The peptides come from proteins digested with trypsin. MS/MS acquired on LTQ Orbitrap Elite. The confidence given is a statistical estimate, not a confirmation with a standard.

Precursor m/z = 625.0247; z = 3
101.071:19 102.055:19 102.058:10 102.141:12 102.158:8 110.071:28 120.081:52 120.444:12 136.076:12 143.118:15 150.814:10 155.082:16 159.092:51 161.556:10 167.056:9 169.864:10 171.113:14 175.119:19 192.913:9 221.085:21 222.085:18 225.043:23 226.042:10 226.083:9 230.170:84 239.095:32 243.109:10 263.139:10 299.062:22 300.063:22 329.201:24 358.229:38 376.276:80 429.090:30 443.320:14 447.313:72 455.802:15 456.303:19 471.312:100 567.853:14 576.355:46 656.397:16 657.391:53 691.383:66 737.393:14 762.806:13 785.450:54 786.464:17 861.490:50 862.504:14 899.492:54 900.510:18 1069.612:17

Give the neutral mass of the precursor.
1872.052 Da, found by subtracting 1.00728 from the m/z and multiplying the difference by 3.

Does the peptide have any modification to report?
Reportable modification: yes; a TMT 6/10/11-plex tag on the N-terminus and a TMT 6/10/11-plex tag on K12.

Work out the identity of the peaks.
376.276  y1
447.313  y2
576.355  y3
691.383  y4
861.490  y6
358.229  b1
471.312  b2
657.391  b3
785.450  b4
899.492  b5
443.320  a2
143.118  internal-LG-CO
171.113  internal-LG
243.109  internal-QN
101.071  immonium Q
102.055  immonium E
159.092  immonium W
230.170  intact tag

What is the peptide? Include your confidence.
  [+229.1629]-QIWQNLGLDEAK[+229.1629] (99%)

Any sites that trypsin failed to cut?
None were missed.

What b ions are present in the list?
b1, b2, b3, b4 and b5.

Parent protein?
Alanine--tRNA ligase, cytoplasmic (Aars1, P50475), residues 154 to 165.

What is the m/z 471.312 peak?
That's b2 at m/z 471.312, in other words the first 2 residues (QI), charge 1+.